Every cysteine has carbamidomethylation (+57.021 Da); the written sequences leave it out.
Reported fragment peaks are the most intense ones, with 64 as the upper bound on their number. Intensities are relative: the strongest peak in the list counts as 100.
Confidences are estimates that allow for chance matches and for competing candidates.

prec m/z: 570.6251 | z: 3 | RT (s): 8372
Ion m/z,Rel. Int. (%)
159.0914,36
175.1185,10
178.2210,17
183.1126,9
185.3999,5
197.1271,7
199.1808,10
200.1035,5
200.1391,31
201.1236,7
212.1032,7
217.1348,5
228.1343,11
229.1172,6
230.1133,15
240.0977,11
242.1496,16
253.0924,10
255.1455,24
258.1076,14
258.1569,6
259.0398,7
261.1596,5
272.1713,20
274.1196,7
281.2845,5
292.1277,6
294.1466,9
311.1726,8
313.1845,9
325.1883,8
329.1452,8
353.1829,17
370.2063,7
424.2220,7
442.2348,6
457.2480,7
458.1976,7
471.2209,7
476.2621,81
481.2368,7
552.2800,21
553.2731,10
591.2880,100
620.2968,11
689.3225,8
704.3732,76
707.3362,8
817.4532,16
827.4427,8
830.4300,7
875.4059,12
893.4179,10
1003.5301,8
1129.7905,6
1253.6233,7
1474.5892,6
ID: NLTQYSWLLDGFPR (confidence 99%)
Elemental formula: C80H116N20O22; Cleavages seen: 10 of 13; Organism: Homo sapiens
Peaks accounted for: [(159.0914, "immonium W"), (175.1185, "y1"), (200.1391, "a2"), (201.1236, "internal LD-CO"), (212.1032, "internal TQ-H2O"), (228.1343, "b2"), (229.1172, "internal LD"), (230.1133, "internal TQ"), (255.1455, "y2-NH3"), (272.1713, "y2"), (274.1196, "internal SW"), (292.1277, "internal QY"), (311.1726, "b3-H2O"), (476.2621, "y4"), (591.2880, "y5"), (620.2968, "b5"), (689.3225, "b6-H2O"), (704.3732, "y6"), (707.3362, "b6"), (817.4532, "y7"), (875.4059, "b7-H2O"), (893.4179, "b7"), (1003.5301, "y8"), (1253.6233, "y10")]

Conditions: The specimen is from Homo sapiens. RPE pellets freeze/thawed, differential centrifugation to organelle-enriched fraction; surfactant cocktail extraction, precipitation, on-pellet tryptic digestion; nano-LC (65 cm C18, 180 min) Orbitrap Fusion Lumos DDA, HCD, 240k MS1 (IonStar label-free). Recorded for this sample: material: retinal pigment epithelium, organelle-enriched fraction; clinical group: early AMD (Minnesota Grading System stage 2). Cleavage enzyme: trypsin. For these measurements the instrument was Orbitrap Fusion Lumos.